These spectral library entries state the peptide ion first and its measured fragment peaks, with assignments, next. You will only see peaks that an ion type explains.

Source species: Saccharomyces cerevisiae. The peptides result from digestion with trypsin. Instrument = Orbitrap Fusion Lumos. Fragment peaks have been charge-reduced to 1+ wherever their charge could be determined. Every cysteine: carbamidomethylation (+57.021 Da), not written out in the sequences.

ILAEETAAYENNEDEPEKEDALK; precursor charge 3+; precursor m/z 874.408
185.129	11	int. LA
199.181	100	a2
201.087	27	int. AE
207.113	8	int. AY-CO
213.087	6	int. ET-H2O
226.119	5	int. TAA-H2O
227.103	5	int. EP
227.176	77	b2
231.098	8	int. ET
235.108	6	int. AY
241.082	4	int. EE-H2O
244.093	4	int. EN
244.130	11	int. TAA
259.093	12	int. EE
260.197	10	y2
293.114	9	int. YE
298.213	19	b3
314.171	8	int. LAE
316.116	4	int. EDA
324.120	5	int. DEP-H2O
330.130	17	int. AEE
331.235	17	y3
342.130	9	int. DEP
355.162	8	int. KED-H2O
355.199	7	int. PEK
373.173	10	int. KED
427.256	5	b4
431.178	6	int. AEET
443.213	12	int. LAEE
446.262	13	y4
465.252	5	y8^2
473.161	4	int. NNED
484.242	4	int. EPEK
502.216	9	int. EKED
557.295	6	y5-H2O
575.304	21	y5
599.268	5	int. PEKED
670.305	12	int. PEKEDA
703.400	19	y6
708.830	4	y12^2
757.337	3	y13-NH3^2
832.440	4	y7
911.493	4	y8-H2O
929.494	95	y8
938.907	6	y16-NH3^2
1040.525	12	y9-H2O
1058.537	32	y9
1173.562	37	y10
1284.602	10	y11-H2O
1302.607	18	y11
1399.635	4	y12-NH3
1416.652	30	y12
1512.689	4	y13-H2O
1513.670	9	y13-NH3
1530.694	58	y13
1641.725	19	y14-H2O
1659.734	56	y14
1822.800	63	y15
1876.820	3	y16-NH3
1893.835	54	y16
1964.872	26	y17
2065.922	35	y18
2176.952	10	y19-H2O
2194.960	21	y19
2305.989	8	y20-H2O
2324.014	15	y20
2395.043	41	y21
Match probability: 0.99

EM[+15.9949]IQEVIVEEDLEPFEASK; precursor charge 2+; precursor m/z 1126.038
213.087	3	b2-CH4SO
213.160	1	int. VI
217.134	3	int. PF-CO
229.119	3	int. EV
234.145	3	y2
240.098	2	int. QE-H2O
242.150	10	int. IQ
243.134	1	int. LE
245.129	4	int. PF
258.109	12	int. QE
259.075	19	b2-H2O
277.086	21	b2
305.182	8	y3
326.172	2	b3-CH4SO
339.166	2	int. QEV-H2O
340.151	3	int. VEE-H2O
357.178	9	int. QEV
358.162	3	int. VEE
371.194	9	int. IQE
372.160	9	b3-H2O
374.172	9	int. EPF
389.186	5	int. M[+15.9949]IQ
390.171	9	b3
416.214	3	y4-H2O
434.225	7	y4
445.210	8	int. PFEA
470.262	6	int. IQEV
473.188	2	int. VEED
500.219	11	b4-H2O
518.230	3	b4
532.242	5	int. PFEAS
581.293	3	y5
583.273	2	b5-CH4SO
619.280	1	a5
629.260	21	b5-H2O
647.271	11	b5
660.336	6	y6-H2O
678.347	100	y6
682.341	5	b6-CH4SO
718.344	3	a6
728.329	10	b6-H2O
746.340	14	b6
789.380	7	y7-H2O
795.427	2	b7-CH4SO
807.390	12	y7
841.414	4	b7-H2O
859.425	5	b7
920.475	5	y8
958.491	2	b8
1035.501	12	y9
1146.534	3	y10-H2O
1164.544	16	y10
1275.579	7	y11-H2O
1293.587	32	y11
1374.651	1	y12-H2O
1392.656	45	y12
1487.733	3	y13-H2O
1505.741	40	y13
1604.808	16	y14
1733.853	12	y15
1844.896	3	y16-NH3
Match probability: 0.99